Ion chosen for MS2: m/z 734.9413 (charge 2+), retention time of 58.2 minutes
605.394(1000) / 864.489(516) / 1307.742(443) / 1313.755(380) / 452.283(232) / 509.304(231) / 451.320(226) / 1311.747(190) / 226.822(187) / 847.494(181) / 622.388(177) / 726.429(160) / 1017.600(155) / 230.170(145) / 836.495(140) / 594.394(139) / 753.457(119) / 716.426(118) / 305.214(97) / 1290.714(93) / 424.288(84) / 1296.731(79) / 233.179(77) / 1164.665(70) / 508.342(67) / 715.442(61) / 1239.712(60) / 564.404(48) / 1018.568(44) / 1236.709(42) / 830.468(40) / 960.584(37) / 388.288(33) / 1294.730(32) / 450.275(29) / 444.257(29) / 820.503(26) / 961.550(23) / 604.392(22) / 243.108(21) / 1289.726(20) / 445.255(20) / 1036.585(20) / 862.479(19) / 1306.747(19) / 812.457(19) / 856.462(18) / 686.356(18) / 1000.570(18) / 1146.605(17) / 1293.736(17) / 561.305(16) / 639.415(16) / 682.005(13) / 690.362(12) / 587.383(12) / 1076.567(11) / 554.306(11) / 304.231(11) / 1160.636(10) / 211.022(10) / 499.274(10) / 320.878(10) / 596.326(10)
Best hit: [TMTpro]-FGINQPGK[TMTpro]
Estimated probability: 0.99
PTMs: a TMTpro tag on the N-terminus and a TMTpro tag on K8 | Chemical formula: C55[13C]14H111N13[15N]4O17 | Calculated monoisotopic mass: 1467.8695 Da | Mass error: -1.0 ppm | Share of listed intensity explained: 61% | Precursor neutral mass: 1467.868 Da | Order not fixed by the main ion series: N4-Q5
Peak identities:
* 243.108 = internal NQ
* 305.214 = intact tag
* 424.288 = a1
* 451.320 = y1
* 452.283 = b1
* 508.342 = y2
* 509.304 = b2
* 587.383 = y3-18
* 594.394 = a3
* 605.394 = y3
* 622.388 = b3
* 715.442 = y4-18
* 716.426 = y4-17
* 726.429 = parent-17^2+
* 830.468 = y5-17
* 836.495 = a5
* 847.494 = y5
* 864.489 = b5
* 960.584 = y6
* 961.550 = b6
* 1017.600 = y7
* 1018.568 = b7

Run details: Proteins were proteolysed with trypsin. Recorded on Orbitrap Fusion Lumos.